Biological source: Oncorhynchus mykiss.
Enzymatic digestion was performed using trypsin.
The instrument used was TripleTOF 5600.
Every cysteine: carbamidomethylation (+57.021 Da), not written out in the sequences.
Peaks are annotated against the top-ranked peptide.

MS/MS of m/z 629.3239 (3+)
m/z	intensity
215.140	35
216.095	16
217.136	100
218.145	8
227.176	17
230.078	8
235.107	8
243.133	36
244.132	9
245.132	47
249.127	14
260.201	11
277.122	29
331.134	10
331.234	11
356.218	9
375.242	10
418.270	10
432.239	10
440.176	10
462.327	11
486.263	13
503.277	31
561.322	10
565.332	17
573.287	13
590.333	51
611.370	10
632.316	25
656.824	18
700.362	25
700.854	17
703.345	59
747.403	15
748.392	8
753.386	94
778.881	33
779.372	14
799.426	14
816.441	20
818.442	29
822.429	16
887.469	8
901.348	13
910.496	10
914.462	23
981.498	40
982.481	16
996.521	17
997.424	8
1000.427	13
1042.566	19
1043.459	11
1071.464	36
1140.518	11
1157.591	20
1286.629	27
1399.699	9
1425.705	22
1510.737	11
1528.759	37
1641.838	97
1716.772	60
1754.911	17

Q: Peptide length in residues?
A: Length: 16 residues.

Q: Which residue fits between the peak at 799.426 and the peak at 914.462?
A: Observed 115.036, residue mass 115.027, matched to aspartate (D).

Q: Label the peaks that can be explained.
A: {"217.14": "a2", "245.13": "b2", "260.20": "y2", "331.23": "y3", "356.22": "int. IIE", "418.27": "y4", "565.33": "y5", "700.36": "y12²⁺", "799.43": "y7", "914.46": "y8", "1042.57": "y9", "1157.59": "y10", "1286.63": "y11", "1399.70": "y12", "1510.74": "y13-H2O", "1528.76": "y13", "1641.84": "y14", "1754.91": "y15"}

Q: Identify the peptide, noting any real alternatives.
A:
1. MIIEIEDKDSFFSALK: very high

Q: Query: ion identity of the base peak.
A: m/z 217.136 is identified as a2, representing the first 2 residues (MI), charge 1+, minus CO.

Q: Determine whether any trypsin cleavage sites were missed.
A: After K8; 1 in total.